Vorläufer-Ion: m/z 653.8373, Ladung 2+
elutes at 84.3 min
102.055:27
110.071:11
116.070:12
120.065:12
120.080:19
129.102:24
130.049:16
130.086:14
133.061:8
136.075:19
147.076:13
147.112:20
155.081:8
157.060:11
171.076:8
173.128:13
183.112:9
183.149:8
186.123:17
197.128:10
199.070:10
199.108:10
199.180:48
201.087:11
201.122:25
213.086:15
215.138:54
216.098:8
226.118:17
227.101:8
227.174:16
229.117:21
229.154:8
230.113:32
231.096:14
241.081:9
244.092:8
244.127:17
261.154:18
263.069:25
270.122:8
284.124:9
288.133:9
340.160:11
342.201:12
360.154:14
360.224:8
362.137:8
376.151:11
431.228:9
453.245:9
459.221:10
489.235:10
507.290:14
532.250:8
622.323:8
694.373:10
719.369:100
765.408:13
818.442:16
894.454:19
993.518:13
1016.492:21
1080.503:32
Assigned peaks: y1 at 147.112, y2 at 261.154, y3 at 360.224, y4 at 507.290, y5 at 622.323, y6 at 719.369, y7 at 818.442, y9 at 1080.503, b2 at 227.174, b3 at 342.201, b4 at 489.235, y1-H2O at 129.102, y1-NH3 at 130.086, y2-NH3 at 244.127, a2 at 199.180, internal-PDF at 360.154, internal-DM(+15.99)V at 362.137, internal-LDM(+15.99) at 376.151, internal-VPDF at 459.221, F immonium at 120.080
Top candidate: ILDM(+15.99)VPDFVNK [very strong]
Formula: C59H95N13O18S
Calculated monoisotopic mass: 1305.6639 Da
Mass error: -2.9 ppm
Matched intensity: 41%
Bonds covered: 9 of 10
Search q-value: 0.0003
Organism: Blautia producta

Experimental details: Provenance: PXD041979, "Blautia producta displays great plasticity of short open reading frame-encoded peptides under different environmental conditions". Sample species: Blautia producta ATCC 27340 = DSM 2950. Recorded for this sample: strain: DSM 2950; genome: CP039126; material: cells; time: exponential phase; medium: YCFA; extract: low-molecular-weight fraction, basic depletion (ACN/TEAB). Protease for the digest: trypsin. Fragmentation by HCD.